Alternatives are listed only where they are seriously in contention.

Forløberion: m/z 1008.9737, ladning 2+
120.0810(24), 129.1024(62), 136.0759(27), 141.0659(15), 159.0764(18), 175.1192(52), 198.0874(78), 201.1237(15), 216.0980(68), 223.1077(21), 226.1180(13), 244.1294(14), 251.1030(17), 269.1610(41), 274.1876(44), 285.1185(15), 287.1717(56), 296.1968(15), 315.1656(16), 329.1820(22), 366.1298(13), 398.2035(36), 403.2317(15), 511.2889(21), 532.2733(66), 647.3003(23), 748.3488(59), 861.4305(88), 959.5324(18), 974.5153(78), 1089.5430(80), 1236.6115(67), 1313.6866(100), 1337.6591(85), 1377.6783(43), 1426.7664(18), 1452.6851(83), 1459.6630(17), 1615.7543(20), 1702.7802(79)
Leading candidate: GTGVSYDTFDILTDEEVR (0.99)
Chemical formula: C87H133N21O34 | Calculated mass: 2015.9324 Da | Intensity explained: 74% | Bonds covered: 16 of 17 | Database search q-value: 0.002 | Measured neutral mass: 2015.933 Da | Cleavage: one end was not made by the enzyme | Order taken from the database: G1-T2
Identified fragments: 120.0810 -> F immonium; 136.0759 -> Y immonium; 141.0659 -> b2-H2O; 159.0764 -> b2; 175.1192 -> y1; 198.0874 -> b3-H2O; 216.0980 -> b3; 223.1077 -> internal SY-CO; 226.1180 -> internal GVS-H2O; 244.1294 -> internal GVS; 251.1030 -> internal SY; 274.1876 -> y2; 287.1717 -> a4; 315.1656 -> b4; 366.1298 -> internal SYD; 403.2317 -> y3; 532.2733 -> y4; 647.3003 -> y5; 748.3488 -> y6; 861.4305 -> y7; 974.5153 -> y8; 1089.5430 -> y9; 1236.6115 -> y10; 1337.6591 -> y11; 1452.6851 -> y12; 1615.7543 -> y13; 1702.7802 -> y14

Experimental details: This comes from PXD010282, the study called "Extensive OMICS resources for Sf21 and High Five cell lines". The study covers Spodoptera frugiperda and Trichoplusia ni. Digest: trypsin. Where isotope peaks gave a fragment's charge, it was converted to its singly charged m/z.